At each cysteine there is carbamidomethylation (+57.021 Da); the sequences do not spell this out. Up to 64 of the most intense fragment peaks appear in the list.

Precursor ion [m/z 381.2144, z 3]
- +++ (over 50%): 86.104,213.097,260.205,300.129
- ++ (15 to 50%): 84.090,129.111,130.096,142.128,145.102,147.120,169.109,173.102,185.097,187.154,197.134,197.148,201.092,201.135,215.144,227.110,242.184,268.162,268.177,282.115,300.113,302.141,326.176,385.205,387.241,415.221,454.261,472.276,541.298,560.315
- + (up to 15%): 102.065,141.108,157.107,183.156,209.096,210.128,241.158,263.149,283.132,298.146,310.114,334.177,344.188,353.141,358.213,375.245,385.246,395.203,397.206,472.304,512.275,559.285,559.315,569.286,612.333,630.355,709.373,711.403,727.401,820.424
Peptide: ITAEPASPDLK
Est. probability: 90%
Mods: none
Precursor error: +16.4 ppm
Order taken from the database: I1-T2, A3-E4, P8-K11
Peak assignments: y4+ = 472.28; y5+ = 559.32; y6+ = 630.36; y7+ = 727.40; b2+ = 215.14; b4+ = 415.22; b5+ = 512.28; y4-H2O+ = 454.26; y5-H2O+ = 541.30; y6-H2O+ = 612.33; b3-H2O+ = 268.16; b4-H2O+ = 397.21

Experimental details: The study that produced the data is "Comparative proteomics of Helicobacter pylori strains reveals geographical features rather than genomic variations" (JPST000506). Conditions of this sample: organism: Helicobacter pylori. Protein cleavage by trypsin.